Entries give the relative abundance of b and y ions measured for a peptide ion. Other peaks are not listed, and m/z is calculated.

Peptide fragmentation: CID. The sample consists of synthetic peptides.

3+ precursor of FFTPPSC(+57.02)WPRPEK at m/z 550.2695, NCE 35
m/z:147.113 height:1 annotation:y1
m/z:187.108 height:7 annotation:y3(2+)
m/z:265.158 height:3 annotation:y4(2+)
m/z:276.155 height:7 annotation:y2
m/z:295.144 height:160 annotation:b2
m/z:373.208 height:7 annotation:y3
m/z:396.192 height:137 annotation:b3
m/z:406.724 height:6 annotation:y6(2+)
m/z:486.740 height:23 annotation:y7(2+)
m/z:493.245 height:605 annotation:b4
m/z:529.309 height:37 annotation:y4
m/z:530.256 height:40 annotation:y8(2+)
m/z:578.782 height:222 annotation:y9(2+)
m/z:590.297 height:12 annotation:b5
m/z:626.362 height:15 annotation:y5
m/z:627.308 height:628 annotation:y10(2+)
m/z:677.832 height:999 annotation:y11(2+)
m/z:687.327 height:10 annotation:b11(2+)
m/z:751.366 height:40 annotation:y12(2+)
m/z:751.848 height:40 annotation:b12(2+)
m/z:812.441 height:7 annotation:y6
m/z:837.360 height:4 annotation:b7
m/z:972.472 height:4 annotation:y7
m/z:1023.439 height:1 annotation:b8
m/z:1059.504 height:1 annotation:y8
m/z:1156.557 height:1 annotation:y9
m/z:1253.609 height:1 annotation:y10

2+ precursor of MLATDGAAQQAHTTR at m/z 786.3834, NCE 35
m/z:245.132 height:40 annotation:b2
m/z:276.167 height:87 annotation:y2
m/z:316.169 height:78 annotation:b3
m/z:377.214 height:256 annotation:y3
m/z:417.217 height:41 annotation:b4
m/z:421.217 height:2 annotation:y7(2+)
m/z:456.736 height:63 annotation:y8(2+)
m/z:492.254 height:7 annotation:y9(2+)
m/z:514.273 height:605 annotation:y4
m/z:520.765 height:244 annotation:y10(2+)
m/z:532.244 height:167 annotation:b5
m/z:578.279 height:91 annotation:y11(2+)
m/z:585.310 height:446 annotation:y5
m/z:589.265 height:38 annotation:b6
m/z:598.280 height:19 annotation:b12(2+)
m/z:628.803 height:415 annotation:y12(2+)
m/z:660.302 height:93 annotation:b7
m/z:664.321 height:706 annotation:y13(2+)
m/z:699.328 height:3 annotation:b14(2+)
m/z:713.369 height:468 annotation:y6
m/z:720.863 height:170 annotation:y14(2+)
m/z:731.339 height:86 annotation:b8
m/z:841.427 height:524 annotation:y7
m/z:859.398 height:82 annotation:b9
m/z:912.465 height:672 annotation:y8
m/z:983.502 height:136 annotation:y9
m/z:987.456 height:103 annotation:b10
m/z:1040.523 height:999 annotation:y10
m/z:1058.494 height:150 annotation:b11
m/z:1155.550 height:296 annotation:y11
m/z:1195.552 height:292 annotation:b12
m/z:1256.598 height:166 annotation:y12
m/z:1296.600 height:116 annotation:b13
m/z:1327.635 height:139 annotation:y13
m/z:1397.648 height:64 annotation:b14
m/z:1440.719 height:6 annotation:y14

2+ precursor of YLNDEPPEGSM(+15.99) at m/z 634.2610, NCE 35
m/z:253.085 height:223 annotation:y2
m/z:277.155 height:473 annotation:b2
m/z:310.107 height:362 annotation:y3
m/z:391.198 height:850 annotation:b3
m/z:439.149 height:211 annotation:y4
m/z:506.225 height:515 annotation:b4
m/z:536.202 height:999 annotation:y5
m/z:635.267 height:15 annotation:b5
m/z:732.320 height:319 annotation:b6
m/z:762.297 height:186 annotation:y7
m/z:829.373 height:110 annotation:b7
m/z:877.324 height:278 annotation:y8
m/z:958.415 height:443 annotation:b8
m/z:991.367 height:52 annotation:y9
m/z:1015.437 height:139 annotation:b9
m/z:1102.469 height:835 annotation:b10
m/z:1104.451 height:44 annotation:y10

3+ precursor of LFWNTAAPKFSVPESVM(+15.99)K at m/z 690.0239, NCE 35
m/z:197.112 height:3 annotation:y3(2+)
m/z:261.160 height:169 annotation:b2
m/z:294.148 height:8 annotation:y2
m/z:305.149 height:3 annotation:y5(2+)
m/z:353.676 height:389 annotation:y6(2+)
m/z:393.217 height:3 annotation:y3
m/z:403.210 height:28 annotation:y7(2+)
m/z:446.726 height:4 annotation:y8(2+)
m/z:447.239 height:51 annotation:b3
m/z:480.249 height:40 annotation:y4
m/z:515.279 height:7 annotation:b9(2+)
m/z:520.260 height:11 annotation:y9(2+)
m/z:561.282 height:43 annotation:b4
m/z:584.308 height:22 annotation:y10(2+)
m/z:588.814 height:52 annotation:b10(2+)
m/z:609.291 height:87 annotation:y5
m/z:632.834 height:392 annotation:y11(2+)
m/z:662.330 height:110 annotation:b5
m/z:668.352 height:340 annotation:y12(2+)
m/z:681.864 height:195 annotation:b12(2+)
m/z:703.871 height:261 annotation:y13(2+)
m/z:706.344 height:999 annotation:y6
m/z:730.390 height:6 annotation:b13(2+)
m/z:733.367 height:94 annotation:b6
m/z:804.404 height:95 annotation:b7
m/z:805.412 height:87 annotation:y7
m/z:838.428 height:4 annotation:b15(2+)
m/z:887.962 height:5 annotation:b16(2+)
m/z:892.444 height:43 annotation:y8
m/z:901.457 height:10 annotation:b8
m/z:961.479 height:14 annotation:b17(2+)
m/z:1029.552 height:13 annotation:b9
m/z:1039.513 height:22 annotation:y9
m/z:1176.620 height:19 annotation:b10
m/z:1263.652 height:18 annotation:b11
m/z:1264.661 height:17 annotation:y11
m/z:1335.698 height:3 annotation:y12
m/z:1362.720 height:118 annotation:b12

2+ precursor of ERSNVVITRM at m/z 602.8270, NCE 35
m/z:286.151 height:49 annotation:b2
m/z:306.159 height:21 annotation:y2
m/z:310.183 height:8 annotation:y5(2+)
m/z:343.185 height:23 annotation:b6(2+)
m/z:373.183 height:21 annotation:b3
m/z:407.207 height:260 annotation:y3
m/z:450.251 height:43 annotation:b8(2+)
m/z:460.255 height:17 annotation:y8(2+)
m/z:487.226 height:25 annotation:b4
m/z:520.291 height:217 annotation:y4
m/z:528.301 height:534 annotation:b9(2+)
m/z:538.306 height:999 annotation:y9(2+)
m/z:586.294 height:150 annotation:b5
m/z:619.360 height:168 annotation:y5
m/z:685.363 height:131 annotation:b6
m/z:718.428 height:42 annotation:y6
m/z:798.447 height:159 annotation:b7
m/z:832.471 height:51 annotation:y7
m/z:899.495 height:45 annotation:b8
m/z:919.503 height:184 annotation:y8
m/z:1055.596 height:2 annotation:b9
m/z:1075.604 height:2 annotation:y9

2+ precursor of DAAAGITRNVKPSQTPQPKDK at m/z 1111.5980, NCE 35
m/z:329.146 height:1 annotation:b4
m/z:386.167 height:4 annotation:b5
m/z:390.235 height:3 annotation:y3
m/z:485.259 height:1 annotation:b10(2+)
m/z:487.287 height:80 annotation:y4
m/z:499.251 height:3 annotation:b6
m/z:549.307 height:3 annotation:b11(2+)
m/z:563.299 height:1 annotation:y10(2+)
m/z:600.299 height:5 annotation:b7
m/z:615.346 height:1 annotation:y5
m/z:627.346 height:2 annotation:y11(2+)
m/z:641.349 height:4 annotation:b13(2+)
m/z:705.378 height:1 annotation:b14(2+)
m/z:712.399 height:86 annotation:y6
m/z:733.902 height:1 annotation:y13(2+)
m/z:755.902 height:6 annotation:b15(2+)
m/z:756.400 height:28 annotation:b8
m/z:804.429 height:3 annotation:b16(2+)
m/z:811.952 height:7 annotation:y14(2+)
m/z:813.446 height:33 annotation:y7
m/z:862.476 height:8 annotation:y15(2+)
m/z:868.458 height:26 annotation:b17(2+)
m/z:870.443 height:29 annotation:b9
m/z:916.984 height:7 annotation:b18(2+)
m/z:919.018 height:6 annotation:y16(2+)
m/z:941.505 height:40 annotation:y8
m/z:947.529 height:12 annotation:y17(2+)
m/z:969.511 height:77 annotation:b10
m/z:981.032 height:228 annotation:b19(2+)
m/z:1018.566 height:21 annotation:y19(2+)
m/z:1028.537 height:20 annotation:y9
m/z:1038.545 height:999 annotation:b20(2+)
m/z:1054.085 height:269 annotation:y20(2+)
m/z:1097.606 height:296 annotation:b11
m/z:1125.590 height:215 annotation:y10
m/z:1194.659 height:10 annotation:b12
m/z:1253.685 height:51 annotation:y11
m/z:1281.691 height:6 annotation:b13
m/z:1352.753 height:14 annotation:y12
m/z:1409.750 height:57 annotation:b14
m/z:1466.796 height:54 annotation:y13
m/z:1510.797 height:74 annotation:b15
m/z:1607.850 height:5 annotation:b16
m/z:1622.897 height:5 annotation:y14
m/z:1723.945 height:7 annotation:y15
m/z:1735.909 height:88 annotation:b17
m/z:1832.961 height:1 annotation:b18
m/z:1837.029 height:1 annotation:y16
m/z:1894.051 height:1 annotation:y17
m/z:1961.056 height:1 annotation:b19
m/z:1965.088 height:1 annotation:y18

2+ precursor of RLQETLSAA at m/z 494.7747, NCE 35
m/z:161.092 height:76 annotation:y2
m/z:248.124 height:106 annotation:y3
m/z:264.150 height:3 annotation:b4(2+)
m/z:270.192 height:8 annotation:b2
m/z:361.208 height:38 annotation:y4
m/z:371.216 height:44 annotation:b6(2+)
m/z:398.251 height:38 annotation:b3
m/z:414.732 height:106 annotation:b7(2+)
m/z:450.251 height:999 annotation:b8(2+)
m/z:462.256 height:46 annotation:y5
m/z:527.294 height:32 annotation:b4
m/z:591.298 height:39 annotation:y6
m/z:628.341 height:50 annotation:b5
m/z:719.357 height:8 annotation:y7
m/z:741.425 height:281 annotation:b6
m/z:828.457 height:244 annotation:b7
m/z:899.495 height:27 annotation:b8

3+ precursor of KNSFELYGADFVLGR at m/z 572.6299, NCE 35
m/z:173.116 height:4 annotation:y3(2+)
m/z:175.119 height:29 annotation:y1
m/z:222.650 height:1 annotation:y4(2+)
m/z:232.140 height:492 annotation:y2
m/z:239.126 height:1 annotation:b4(2+)
m/z:243.145 height:14 annotation:b2
m/z:296.184 height:65 annotation:y5(2+)
m/z:303.648 height:2 annotation:b5(2+)
m/z:330.177 height:1 annotation:b3
m/z:345.224 height:830 annotation:y3
m/z:353.698 height:34 annotation:y6(2+)
m/z:360.190 height:17 annotation:b6(2+)
m/z:389.216 height:39 annotation:y7(2+)
m/z:417.727 height:153 annotation:y8(2+)
m/z:441.721 height:195 annotation:b7(2+)
m/z:444.293 height:724 annotation:y4
m/z:470.232 height:114 annotation:b8(2+)
m/z:477.246 height:33 annotation:b4
m/z:499.259 height:197 annotation:y9(2+)
m/z:505.751 height:343 annotation:b9(2+)
m/z:563.264 height:530 annotation:b10(2+)
m/z:591.361 height:396 annotation:y5
m/z:606.288 height:100 annotation:b5
m/z:620.322 height:20 annotation:y11(2+)
m/z:636.798 height:526 annotation:b11(2+)
m/z:686.333 height:725 annotation:b12(2+)
m/z:706.388 height:465 annotation:y6
m/z:719.372 height:318 annotation:b6
m/z:737.372 height:21 annotation:y13(2+)
m/z:742.875 height:999 annotation:b13(2+)
m/z:771.385 height:107 annotation:b14(2+)
m/z:777.425 height:95 annotation:y7
m/z:794.394 height:5 annotation:y14(2+)
m/z:834.447 height:276 annotation:y8
m/z:882.436 height:242 annotation:b7
m/z:939.457 height:54 annotation:b8
m/z:997.510 height:32 annotation:y9
m/z:1010.494 height:65 annotation:b9
m/z:1110.594 height:4 annotation:y10
m/z:1125.521 height:73 annotation:b10
m/z:1272.589 height:7 annotation:b11
m/z:1371.658 height:6 annotation:b12

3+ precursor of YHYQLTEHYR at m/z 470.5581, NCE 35
m/z:175.119 height:22 annotation:y1
m/z:238.124 height:56 annotation:y3(2+)
m/z:296.629 height:5 annotation:b4(2+)
m/z:301.130 height:427 annotation:b2
m/z:338.182 height:79 annotation:y2
m/z:353.169 height:42 annotation:y5(2+)
m/z:353.171 height:42 annotation:b5(2+)
m/z:403.695 height:36 annotation:b6(2+)
m/z:475.241 height:39 annotation:y3
m/z:536.746 height:31 annotation:b8(2+)
m/z:555.272 height:999 annotation:y8(2+)
m/z:592.251 height:42 annotation:b4
m/z:604.284 height:120 annotation:y4
m/z:618.278 height:6 annotation:b9(2+)
m/z:623.802 height:83 annotation:y9(2+)
m/z:705.331 height:132 annotation:y5
m/z:705.336 height:132 annotation:b5
m/z:806.383 height:11 annotation:b6
m/z:818.416 height:79 annotation:y6
m/z:935.426 height:19 annotation:b7
m/z:946.474 height:2 annotation:y7
m/z:1072.485 height:1 annotation:b8
m/z:1109.537 height:1 annotation:y8

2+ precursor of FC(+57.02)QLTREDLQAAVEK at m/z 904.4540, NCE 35
m/z:276.155 height:111 annotation:y2
m/z:308.106 height:80 annotation:b2
m/z:375.224 height:260 annotation:y3
m/z:436.165 height:70 annotation:b3
m/z:437.237 height:59 annotation:y8(2+)
m/z:446.261 height:144 annotation:y4
m/z:468.224 height:61 annotation:b7(2+)
m/z:501.759 height:43 annotation:y9(2+)
m/z:517.298 height:364 annotation:y5
m/z:549.249 height:99 annotation:b4
m/z:582.279 height:40 annotation:b9(2+)
m/z:630.333 height:107 annotation:y11(2+)
m/z:645.357 height:193 annotation:y6
m/z:646.309 height:314 annotation:b10(2+)
m/z:681.827 height:531 annotation:b11(2+)
m/z:686.875 height:154 annotation:y12(2+)
m/z:717.346 height:401 annotation:b12(2+)
m/z:750.904 height:140 annotation:y13(2+)
m/z:758.441 height:950 annotation:y7
m/z:766.880 height:207 annotation:b13(2+)
m/z:806.398 height:176 annotation:b6
m/z:830.920 height:289 annotation:y14(2+)
m/z:831.401 height:289 annotation:b14(2+)
m/z:873.468 height:999 annotation:y8
m/z:935.440 height:188 annotation:b7
m/z:1002.510 height:109 annotation:y9
m/z:1050.467 height:943 annotation:b8
m/z:1158.611 height:87 annotation:y10
m/z:1163.551 height:427 annotation:b9
m/z:1259.659 height:117 annotation:y11
m/z:1291.610 height:607 annotation:b10
m/z:1362.647 height:474 annotation:b11
m/z:1372.743 height:71 annotation:y12
m/z:1433.684 height:602 annotation:b12
m/z:1500.802 height:36 annotation:y13
m/z:1532.753 height:969 annotation:b13
m/z:1660.832 height:22 annotation:y14
m/z:1661.795 height:298 annotation:b14

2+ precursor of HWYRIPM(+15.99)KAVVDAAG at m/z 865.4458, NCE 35
m/z:324.146 height:89 annotation:b2
m/z:333.140 height:4 annotation:y4
m/z:432.209 height:17 annotation:y5
m/z:439.226 height:5 annotation:y9(2+)
m/z:487.209 height:22 annotation:b3
m/z:531.277 height:9 annotation:y6
m/z:544.294 height:4 annotation:y11(2+)
m/z:564.792 height:6 annotation:b8(2+)
m/z:600.311 height:55 annotation:b9(2+)
m/z:602.314 height:19 annotation:y7
m/z:622.345 height:7 annotation:y12(2+)
m/z:643.310 height:111 annotation:b4
m/z:649.845 height:147 annotation:b10(2+)
m/z:699.379 height:287 annotation:b11(2+)
m/z:703.877 height:6 annotation:y13(2+)
m/z:730.409 height:37 annotation:y8
m/z:756.394 height:644 annotation:b5
m/z:756.893 height:644 annotation:b12(2+)
m/z:792.411 height:460 annotation:b13(2+)
m/z:796.916 height:123 annotation:y14(2+)
m/z:827.930 height:999 annotation:b14(2+)
m/z:853.447 height:13 annotation:b6
m/z:877.445 height:11 annotation:y9
m/z:974.498 height:86 annotation:y10
m/z:1000.482 height:44 annotation:b7
m/z:1087.582 height:12 annotation:y11
m/z:1128.577 height:49 annotation:b8
m/z:1199.614 height:67 annotation:b9
m/z:1243.683 height:30 annotation:y12
m/z:1298.683 height:59 annotation:b10
m/z:1397.751 height:8 annotation:b11
m/z:1406.746 height:55 annotation:y13
m/z:1512.778 height:2 annotation:b12
m/z:1592.825 height:10 annotation:y14

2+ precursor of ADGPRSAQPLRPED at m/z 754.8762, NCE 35
m/z:263.087 height:1 annotation:y2
m/z:360.140 height:6 annotation:y3
m/z:392.191 height:1 annotation:b8(2+)
m/z:463.241 height:1 annotation:y8(2+)
m/z:497.247 height:4 annotation:b5
m/z:497.259 height:4 annotation:b10(2+)
m/z:506.757 height:1 annotation:y9(2+)
m/z:516.241 height:3 annotation:y4
m/z:575.310 height:42 annotation:b11(2+)
m/z:584.279 height:5 annotation:b6
m/z:623.836 height:4 annotation:b12(2+)
m/z:629.325 height:2 annotation:y5
m/z:633.333 height:9 annotation:y11(2+)
m/z:655.316 height:2 annotation:b7
m/z:661.844 height:999 annotation:y12(2+)
m/z:688.357 height:44 annotation:b13(2+)
m/z:719.358 height:5 annotation:y13(2+)
m/z:726.378 height:23 annotation:y6
m/z:783.374 height:11 annotation:b8
m/z:854.437 height:3 annotation:y7
m/z:880.427 height:1 annotation:b9
m/z:925.474 height:6 annotation:y8
m/z:993.511 height:5 annotation:b10
m/z:1012.506 height:10 annotation:y9
m/z:1149.612 height:1 annotation:b11
m/z:1246.665 height:1 annotation:b12

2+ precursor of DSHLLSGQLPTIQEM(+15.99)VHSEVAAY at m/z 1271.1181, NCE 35
m/z:423.224 height:6 annotation:y4
m/z:453.209 height:140 annotation:b4
m/z:552.266 height:10 annotation:y5
m/z:566.293 height:213 annotation:b5
m/z:575.299 height:4 annotation:b11(2+)
m/z:639.298 height:12 annotation:y6
m/z:640.285 height:6 annotation:y11(2+)
m/z:653.325 height:118 annotation:b6
m/z:696.827 height:8 annotation:y12(2+)
m/z:710.347 height:48 annotation:b7
m/z:747.351 height:7 annotation:y13(2+)
m/z:760.391 height:4 annotation:b14(2+)
m/z:776.357 height:105 annotation:y7
m/z:838.405 height:437 annotation:b8
m/z:852.419 height:6 annotation:y15(2+)
m/z:875.426 height:40 annotation:y8
m/z:883.443 height:9 annotation:b16(2+)
m/z:916.448 height:25 annotation:y16(2+)
m/z:951.489 height:999 annotation:b9
m/z:988.475 height:18 annotation:y18(2+)
m/z:995.489 height:44 annotation:b18(2+)
m/z:1022.461 height:78 annotation:y9
m/z:1045.017 height:29 annotation:y19(2+)
m/z:1048.542 height:50 annotation:b10
m/z:1060.010 height:129 annotation:b19(2+)
m/z:1101.559 height:96 annotation:y20(2+)
m/z:1109.544 height:539 annotation:b20(2+)
m/z:1145.063 height:653 annotation:b21(2+)
m/z:1149.590 height:146 annotation:b11
m/z:1151.504 height:86 annotation:y10
m/z:1170.089 height:122 annotation:y21(2+)
m/z:1180.581 height:971 annotation:b22(2+)
m/z:1213.605 height:286 annotation:y22(2+)
m/z:1262.674 height:23 annotation:b12
m/z:1279.562 height:31 annotation:y11